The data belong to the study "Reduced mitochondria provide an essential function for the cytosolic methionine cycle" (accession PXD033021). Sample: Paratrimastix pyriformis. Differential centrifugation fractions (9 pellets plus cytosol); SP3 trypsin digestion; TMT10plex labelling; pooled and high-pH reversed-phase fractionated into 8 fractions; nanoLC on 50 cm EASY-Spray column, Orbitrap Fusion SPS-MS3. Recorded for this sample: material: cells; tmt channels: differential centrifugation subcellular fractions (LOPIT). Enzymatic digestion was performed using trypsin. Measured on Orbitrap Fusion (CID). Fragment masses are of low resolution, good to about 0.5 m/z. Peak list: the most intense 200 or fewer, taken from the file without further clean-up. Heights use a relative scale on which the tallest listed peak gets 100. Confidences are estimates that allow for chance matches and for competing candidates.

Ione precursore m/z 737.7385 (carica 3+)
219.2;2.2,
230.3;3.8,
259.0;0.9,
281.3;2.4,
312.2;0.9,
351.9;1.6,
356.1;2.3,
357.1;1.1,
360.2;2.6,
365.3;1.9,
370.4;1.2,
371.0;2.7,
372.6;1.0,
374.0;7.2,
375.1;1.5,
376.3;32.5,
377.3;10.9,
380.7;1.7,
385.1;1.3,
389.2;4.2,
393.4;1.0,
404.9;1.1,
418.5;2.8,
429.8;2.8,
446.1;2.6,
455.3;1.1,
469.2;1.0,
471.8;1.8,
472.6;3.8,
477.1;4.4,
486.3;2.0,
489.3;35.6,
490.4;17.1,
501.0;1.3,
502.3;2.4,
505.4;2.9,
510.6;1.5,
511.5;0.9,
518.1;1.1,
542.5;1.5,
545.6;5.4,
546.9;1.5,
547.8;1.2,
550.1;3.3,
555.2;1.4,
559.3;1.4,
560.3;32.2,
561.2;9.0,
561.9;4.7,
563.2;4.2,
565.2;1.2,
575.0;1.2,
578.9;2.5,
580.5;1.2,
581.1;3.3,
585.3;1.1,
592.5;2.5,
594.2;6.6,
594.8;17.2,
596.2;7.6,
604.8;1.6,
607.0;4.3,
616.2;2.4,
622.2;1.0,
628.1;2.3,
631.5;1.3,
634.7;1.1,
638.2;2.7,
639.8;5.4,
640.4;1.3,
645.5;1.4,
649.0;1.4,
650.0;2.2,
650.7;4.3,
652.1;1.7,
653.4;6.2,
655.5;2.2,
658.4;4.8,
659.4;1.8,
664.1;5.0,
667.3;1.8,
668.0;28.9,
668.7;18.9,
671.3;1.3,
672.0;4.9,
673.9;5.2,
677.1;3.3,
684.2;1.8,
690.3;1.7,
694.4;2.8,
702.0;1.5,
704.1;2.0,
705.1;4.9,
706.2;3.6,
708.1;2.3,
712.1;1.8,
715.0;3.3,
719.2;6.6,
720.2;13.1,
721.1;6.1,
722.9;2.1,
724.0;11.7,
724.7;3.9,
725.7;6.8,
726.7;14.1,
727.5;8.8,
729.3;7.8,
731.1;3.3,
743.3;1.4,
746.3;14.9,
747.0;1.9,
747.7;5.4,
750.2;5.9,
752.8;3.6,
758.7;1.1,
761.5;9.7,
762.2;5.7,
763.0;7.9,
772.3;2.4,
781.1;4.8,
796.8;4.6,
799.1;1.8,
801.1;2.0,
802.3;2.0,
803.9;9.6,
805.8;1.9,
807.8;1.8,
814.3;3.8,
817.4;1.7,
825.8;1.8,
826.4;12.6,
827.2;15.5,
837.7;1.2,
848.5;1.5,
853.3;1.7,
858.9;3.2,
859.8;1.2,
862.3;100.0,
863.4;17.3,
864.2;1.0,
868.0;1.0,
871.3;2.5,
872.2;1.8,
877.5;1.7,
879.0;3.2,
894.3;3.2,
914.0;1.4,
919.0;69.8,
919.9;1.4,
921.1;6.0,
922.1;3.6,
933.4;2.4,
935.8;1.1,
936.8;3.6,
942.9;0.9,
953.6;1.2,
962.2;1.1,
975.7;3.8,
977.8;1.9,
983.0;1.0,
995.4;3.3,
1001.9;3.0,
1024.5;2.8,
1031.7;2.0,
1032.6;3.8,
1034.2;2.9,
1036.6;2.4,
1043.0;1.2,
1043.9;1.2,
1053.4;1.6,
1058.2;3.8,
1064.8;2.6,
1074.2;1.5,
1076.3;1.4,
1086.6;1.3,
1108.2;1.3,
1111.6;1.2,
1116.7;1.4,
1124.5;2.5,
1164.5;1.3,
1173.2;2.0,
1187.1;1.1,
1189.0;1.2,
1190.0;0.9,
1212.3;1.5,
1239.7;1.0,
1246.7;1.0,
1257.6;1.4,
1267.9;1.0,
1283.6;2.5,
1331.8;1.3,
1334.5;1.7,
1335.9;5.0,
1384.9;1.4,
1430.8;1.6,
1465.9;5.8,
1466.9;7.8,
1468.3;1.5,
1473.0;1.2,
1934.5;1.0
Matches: {"(+229.16)-SLMSIPEEAFMWAIK(+229.16)": "99%"}
Elemental formula: C97[13C]8H165N19[15N]2O26S2; Intensity explained: 31%; Bonds covered: 7 of 14; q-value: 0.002; Order not fixed by the main ion series: S1-I5, P6-A9
Fragment assignments: y1 (376.3), y2 (489.3), y3 (560.3), y4 (746.3), y6 (1024.5), b5 (761.5), b10^2 (668.0), b13^2 (862.3), y9-H2O^2 or y9-NH3^2 (668.7), b12^2 or y12^2 (826.4), y1 isotope (377.3)